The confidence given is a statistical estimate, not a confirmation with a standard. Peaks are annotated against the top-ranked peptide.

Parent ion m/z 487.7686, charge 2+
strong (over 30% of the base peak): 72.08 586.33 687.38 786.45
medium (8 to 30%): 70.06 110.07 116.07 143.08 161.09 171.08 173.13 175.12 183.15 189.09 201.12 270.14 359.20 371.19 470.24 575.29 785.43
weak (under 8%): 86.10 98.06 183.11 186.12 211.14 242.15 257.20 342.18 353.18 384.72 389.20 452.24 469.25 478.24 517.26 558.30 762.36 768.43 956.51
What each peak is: y1 = 175.12, y3 = 359.20, y5 = 586.33, y6 = 687.38, y7 = 786.45, b2 = 189.09, b4 = 389.20, y3-17 = 342.18, y4-18 = 469.25, y4-17 = 470.24, y7-18^2 = 384.72, b2-18 = 171.08, b3-18 = 270.14, b4-18 = 371.19, a2 = 161.09, int TV-28 = 173.13, int TV-18 = 183.11, int TV = 201.12, imm(P) = 70.06, imm(V) = 72.08
Potential peptides: {"STVTVQPSR": "99%"}
Mass error: +3.5 ppm; Matched intensity: 75%; Bonds covered: 5 of 8; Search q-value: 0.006; From protein: Probable tRNA methyltransferase 9B (TRMT9B, Q9P272); Position in protein: 280-288; Species: Homo sapiens; Precursor neutral mass: 973.523 Da; Stretches of unproven order: S1-T2, V5-Q6, P7-S8

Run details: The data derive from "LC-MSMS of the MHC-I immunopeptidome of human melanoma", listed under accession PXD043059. This sample is of Homo sapiens origin. The peptides were analyzed without enzymatic digestion. Acquired on orbitrap.